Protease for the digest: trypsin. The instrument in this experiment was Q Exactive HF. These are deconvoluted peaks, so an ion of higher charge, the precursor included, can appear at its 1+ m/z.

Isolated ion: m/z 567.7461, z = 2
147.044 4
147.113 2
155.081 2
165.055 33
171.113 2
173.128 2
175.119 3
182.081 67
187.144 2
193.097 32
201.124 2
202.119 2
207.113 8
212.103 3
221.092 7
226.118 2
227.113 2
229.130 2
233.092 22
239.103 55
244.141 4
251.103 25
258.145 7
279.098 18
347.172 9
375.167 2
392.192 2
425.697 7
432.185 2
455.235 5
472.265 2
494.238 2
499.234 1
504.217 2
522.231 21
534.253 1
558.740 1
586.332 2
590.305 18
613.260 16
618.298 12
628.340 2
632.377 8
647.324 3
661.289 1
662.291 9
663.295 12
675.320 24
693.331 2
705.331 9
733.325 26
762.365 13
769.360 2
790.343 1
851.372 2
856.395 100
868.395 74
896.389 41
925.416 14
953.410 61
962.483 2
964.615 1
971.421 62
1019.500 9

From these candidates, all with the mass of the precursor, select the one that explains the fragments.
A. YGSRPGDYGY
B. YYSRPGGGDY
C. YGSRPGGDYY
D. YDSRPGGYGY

Result: D, YDSRPGGYGY.

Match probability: 0.99
Ion assignments:
y(1) +Y	182.081
y(2) +G	239.103
y(6)	613.260
y(7) +R	769.360
y(8) +S	856.395
y(9) +D	971.421
b(2) +YD	279.098
b(4) +SR	522.231
b(7) +PGG	733.325
b(8) +Y	896.389
b(9) +G	953.410
y(2)-H2O	221.092
b(4)-H2O	504.217
a(2)	251.103
a(4)	494.238
a(7)	705.331
a(8)	868.395
a(9)	925.416
prec-H2O^2+	558.740
internal-PG	155.081
internal-PGG	212.103
internal-SR	244.141
internal-PGGY	375.167
internal-PGGYG	432.185